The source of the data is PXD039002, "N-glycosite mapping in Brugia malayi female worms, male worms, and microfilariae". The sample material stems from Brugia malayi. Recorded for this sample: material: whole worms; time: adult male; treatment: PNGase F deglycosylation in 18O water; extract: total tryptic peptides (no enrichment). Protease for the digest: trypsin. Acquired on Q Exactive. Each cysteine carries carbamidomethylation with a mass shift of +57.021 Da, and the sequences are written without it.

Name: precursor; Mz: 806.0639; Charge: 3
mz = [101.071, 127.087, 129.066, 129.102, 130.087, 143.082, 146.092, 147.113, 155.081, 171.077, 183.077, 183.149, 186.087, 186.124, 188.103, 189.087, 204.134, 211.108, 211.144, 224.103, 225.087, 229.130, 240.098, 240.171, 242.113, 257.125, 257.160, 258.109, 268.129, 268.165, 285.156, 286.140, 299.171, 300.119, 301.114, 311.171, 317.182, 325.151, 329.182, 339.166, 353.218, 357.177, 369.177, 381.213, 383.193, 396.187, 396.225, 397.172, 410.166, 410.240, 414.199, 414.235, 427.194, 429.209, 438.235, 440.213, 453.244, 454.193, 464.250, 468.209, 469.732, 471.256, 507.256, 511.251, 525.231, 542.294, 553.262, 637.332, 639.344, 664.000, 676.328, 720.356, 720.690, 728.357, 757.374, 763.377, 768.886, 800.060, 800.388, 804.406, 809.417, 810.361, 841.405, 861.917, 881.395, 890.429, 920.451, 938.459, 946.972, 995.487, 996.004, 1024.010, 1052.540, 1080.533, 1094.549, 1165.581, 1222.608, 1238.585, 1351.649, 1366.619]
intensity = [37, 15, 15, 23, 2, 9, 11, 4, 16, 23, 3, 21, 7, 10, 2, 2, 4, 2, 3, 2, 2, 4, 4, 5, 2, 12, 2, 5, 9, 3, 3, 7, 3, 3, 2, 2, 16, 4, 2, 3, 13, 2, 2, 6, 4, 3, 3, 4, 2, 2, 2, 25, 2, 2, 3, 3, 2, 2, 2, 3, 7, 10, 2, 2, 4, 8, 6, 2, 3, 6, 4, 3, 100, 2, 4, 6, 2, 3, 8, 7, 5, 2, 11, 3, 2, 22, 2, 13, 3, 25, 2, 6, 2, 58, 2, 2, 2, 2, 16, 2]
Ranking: {"AGQP[Oxidation]GPIGDAGKP[Oxidation]GSVGPP[Oxidation]GEAGPP[Oxidation]GK": "more likely than not"}
Fragment assignments: 101.071 [a2] | 127.087 [int GP-CO] | 129.066 [b2] | 129.102 [y1-H2O] | 130.087 [y1-NH3] | 143.082 [int P[Oxidation]G-CO] | 147.113 [y1] | 155.081 [int GP] | 171.077 [int P[Oxidation]G] | 183.149 [int PI-CO] | 186.087 [int GQ] | 186.124 [y2-H2O] | 204.134 [y2] | 211.108 [int PP[Oxidation]] | 211.144 [int PI] | 229.130 [a3] | 240.098 [b3-NH3] | 242.113 [int QP[Oxidation]] | 257.125 [b3] | 257.160 [int AGK] | 258.109 [int P[Oxidation]GS] | 268.129 [int P[Oxidation]GP] | 268.165 [int GPI] | 286.140 [int IGD] | 299.171 [y3-H2O] | 300.119 [int P[Oxidation]GE] | 301.114 [int GDAG] | 317.182 [y3] | 325.151 [int GPP[Oxidation]G] | 339.166 [int AGPP[Oxidation]] | 357.177 [int IGDA] | 381.213 [int P[Oxidation]GPI] | 383.193 [int PIGD] | 396.187 [int QP[Oxidation]GP] | 396.225 [y4-H2O] | 397.172 [int PP[Oxidation]GE] | 410.166 [b5-NH3] | 414.199 [int P[Oxidation]GSVG] | 414.235 [y4] | 427.194 [b5] | 438.235 [int P[Oxidation]GPIG] | 468.209 [int PP[Oxidation]GEA] | 469.732 [y10++] | 471.256 [y5] | 511.251 [int PIGDAG] | 525.231 [int PP[Oxidation]GEAG] | 542.294 [y6] | 553.262 [int P[Oxidation]GPIGD] | 637.332 [b7] | 676.328 [y15++] | 720.690 [y24+++] | 728.357 [y8] | 763.377 [y25+++] | 768.886 [y17++] | 800.060 [prec-H2O+++] | 800.388 [prec-NH3+++] | 804.406 [y18++] | 841.405 [y9] | 861.917 [y19++] | 890.429 [y20++] | 920.451 [y10-H2O] | 938.459 [y10] | 946.972 [y21++] | 995.487 [y11] | 1024.010 [y23++] | 1080.533 [y24++] | 1094.549 [y12] | 1351.649 [y15]